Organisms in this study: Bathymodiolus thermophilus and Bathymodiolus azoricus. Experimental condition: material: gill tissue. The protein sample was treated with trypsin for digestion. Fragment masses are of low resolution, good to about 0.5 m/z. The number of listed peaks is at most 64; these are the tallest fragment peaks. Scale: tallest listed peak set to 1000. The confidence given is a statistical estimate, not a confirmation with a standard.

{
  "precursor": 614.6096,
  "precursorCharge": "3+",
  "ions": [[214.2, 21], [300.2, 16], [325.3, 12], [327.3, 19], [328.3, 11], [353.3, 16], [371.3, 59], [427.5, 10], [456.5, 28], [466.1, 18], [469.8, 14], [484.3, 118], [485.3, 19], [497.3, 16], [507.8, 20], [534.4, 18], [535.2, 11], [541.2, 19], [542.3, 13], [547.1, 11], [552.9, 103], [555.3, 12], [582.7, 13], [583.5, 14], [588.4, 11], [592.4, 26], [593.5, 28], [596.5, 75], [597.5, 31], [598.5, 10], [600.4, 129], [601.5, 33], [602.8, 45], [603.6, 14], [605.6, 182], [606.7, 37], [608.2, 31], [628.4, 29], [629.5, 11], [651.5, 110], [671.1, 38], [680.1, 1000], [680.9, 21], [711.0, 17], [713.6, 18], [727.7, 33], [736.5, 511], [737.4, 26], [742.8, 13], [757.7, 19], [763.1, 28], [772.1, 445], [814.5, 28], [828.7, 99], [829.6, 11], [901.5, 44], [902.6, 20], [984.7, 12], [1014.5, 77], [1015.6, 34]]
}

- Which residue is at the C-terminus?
  R, that is, arginine.

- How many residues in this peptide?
  16 residues in total.

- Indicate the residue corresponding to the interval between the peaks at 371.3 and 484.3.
  The step is 113.0; leucine or isoleucine (L/I) has residue mass 113.1 and matches it.

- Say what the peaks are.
  371.3: b(4)
484.3: b(5)
552.9: y(14) 3+
600.4: y(4)
601.5: y(4) isotope
628.4: b(7)
629.5: b(7) isotope
651.5: y(10) 2+
680.1: y(11) 2+
736.5: y(12) 2+
763.1: y(13)-H2O 2+
772.1: y(13) 2+
828.7: y(14) 2+

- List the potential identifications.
  ADIAIGSFENHSDYM(ox)R 0.99

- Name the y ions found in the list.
  y4, y10, y11, y12, y13 and y14.